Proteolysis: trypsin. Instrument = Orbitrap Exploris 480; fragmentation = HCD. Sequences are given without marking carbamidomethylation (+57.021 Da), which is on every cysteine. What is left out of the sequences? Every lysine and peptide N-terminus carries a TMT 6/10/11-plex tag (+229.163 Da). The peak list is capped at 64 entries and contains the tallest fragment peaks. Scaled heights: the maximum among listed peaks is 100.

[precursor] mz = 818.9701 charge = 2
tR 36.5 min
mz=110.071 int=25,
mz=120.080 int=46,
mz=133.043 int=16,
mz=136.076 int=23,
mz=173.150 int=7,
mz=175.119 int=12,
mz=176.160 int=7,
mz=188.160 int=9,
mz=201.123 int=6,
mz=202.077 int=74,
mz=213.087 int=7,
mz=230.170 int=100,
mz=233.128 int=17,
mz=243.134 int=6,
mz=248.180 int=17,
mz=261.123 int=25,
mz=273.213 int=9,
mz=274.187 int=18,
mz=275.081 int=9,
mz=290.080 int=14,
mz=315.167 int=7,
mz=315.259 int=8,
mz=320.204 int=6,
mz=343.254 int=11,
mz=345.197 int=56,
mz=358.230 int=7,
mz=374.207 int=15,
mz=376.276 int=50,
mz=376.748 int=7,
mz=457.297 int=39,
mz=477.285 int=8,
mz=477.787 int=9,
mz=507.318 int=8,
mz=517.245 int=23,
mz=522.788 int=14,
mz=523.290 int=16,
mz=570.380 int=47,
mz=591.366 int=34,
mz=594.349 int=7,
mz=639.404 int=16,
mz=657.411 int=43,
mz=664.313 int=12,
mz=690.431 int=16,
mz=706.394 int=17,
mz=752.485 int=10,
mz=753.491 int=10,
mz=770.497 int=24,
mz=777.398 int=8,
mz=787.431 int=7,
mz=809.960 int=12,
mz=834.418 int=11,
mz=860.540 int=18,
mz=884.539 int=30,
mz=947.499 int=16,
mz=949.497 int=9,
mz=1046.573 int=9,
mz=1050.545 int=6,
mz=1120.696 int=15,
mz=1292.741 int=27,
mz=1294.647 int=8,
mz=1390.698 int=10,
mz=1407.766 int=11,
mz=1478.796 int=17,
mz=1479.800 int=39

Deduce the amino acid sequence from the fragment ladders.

The 2+ precursor ion, m/z 818.9701, has neutral mass 1635.926 Da.

Series: y; read from: C-terminus; start: water plus a proton (19.018):
y1 376.276: +357.258 = K(+229.16)
y3 591.366: +215.090 = perhaps N + T, or Q + S (order unknown)
y4 690.431: +99.065 = V
y6 860.540: +170.109 = perhaps A + V, or G + L/I (order unknown)
y8 1120.696: +260.156 = perhaps F + L/I (order unknown)
y10 1292.741: +172.045 = perhaps D + G (order unknown)
Remainder from the last y ion to MH+: 344.19 = a gap consistent with D, after taking off the terminal +229.16

Reading the b ions from the N-terminus, with a proton (1.007) as the start:
b1 345.197: +344.190 = a gap consistent with D, after taking off the terminal +229.16
b3 517.245: +172.048 = perhaps D + G (order unknown)
b4 664.313: +147.068 = F
b5 777.398: +113.085 = L/I
b6 834.418: +57.020 = G
b7 947.499: +113.081 = L/I
b8 1046.573: +99.074 = V
Subtract the last b ion from the whole peptide (MH+, less water): 572.35 = a gap of unknown composition

What the steps support is <344.190><172.048>FLGLV<215.090>K; they leave the rest open. Any L could be I.

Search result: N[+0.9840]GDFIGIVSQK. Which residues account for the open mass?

[+229.1629]-N[+0.9840] accounts for the 344.190 gap (calc. 344.190).
GD accounts for the 172.048 gap (calc. 172.048).
SQ accounts for the 215.090 gap (calc. 215.091).
Whole peptide: calculated 1635.924 Da, measured 1635.926.

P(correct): 99%
Fragment ions:
ion	m/z
tag ion	230.17
b1	345.20
y1	376.28
imm F	120.08
y3	591.37
y10	1292.74
b3	517.25
y6	860.54
y4	690.43
b7	947.50
y8	1120.70
p-H2O^2+	809.96
b4	664.31
b6	834.42
b8	1046.57
b5	777.40
int. VSQ	315.17